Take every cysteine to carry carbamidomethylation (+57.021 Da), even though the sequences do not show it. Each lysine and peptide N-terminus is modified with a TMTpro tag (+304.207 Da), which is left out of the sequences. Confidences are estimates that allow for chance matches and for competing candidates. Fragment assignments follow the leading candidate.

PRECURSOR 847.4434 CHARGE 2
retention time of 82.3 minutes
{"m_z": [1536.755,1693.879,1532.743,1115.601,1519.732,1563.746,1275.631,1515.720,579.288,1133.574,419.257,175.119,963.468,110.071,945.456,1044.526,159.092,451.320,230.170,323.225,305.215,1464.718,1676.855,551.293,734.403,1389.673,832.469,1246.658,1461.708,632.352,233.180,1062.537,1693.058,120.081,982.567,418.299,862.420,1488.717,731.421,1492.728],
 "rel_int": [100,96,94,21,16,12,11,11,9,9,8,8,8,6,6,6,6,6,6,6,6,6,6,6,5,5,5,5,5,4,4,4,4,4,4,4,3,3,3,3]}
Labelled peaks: 159.092 is imm W | 175.119 is y1 | 305.215 is intact tag | 419.257 is b1 | 551.293 is a2 | 579.288 is b2 | 632.352 is y5 | 731.421 is y6 | 832.469 is y7 | 862.420 is b4 | 945.456 is b5-H2O | 963.468 is b5 | 1044.526 is b6-H2O | 1062.537 is b6 | 1115.601 is y9 | 1133.574 is b7 | 1246.658 is b8 | 1275.631 is y10 | 1693.879 is parent
Peptide matches:
1. NCPWTVALWSR, 0.99
Formula: C71[13C]7H117N19[15N]2O19S; Precursor error: -0.5 ppm; Share of listed intensity explained: 42%; Backbone bonds with an ion: 8 of 10; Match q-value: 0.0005; Organism: Rattus norvegicus; Stretches of unproven order: P3-W4, W9-S10

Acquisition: The sample analysed here came from Rattus norvegicus. Recorded for this sample: material: hippocampus; time: aged (70 weeks old at start); tmt mix: ethanol gavage and water gavage rats; fraction: 5. The peptides come from proteins digested with trypsin. The mass spectrometer used for acquisition was Q Exactive HF.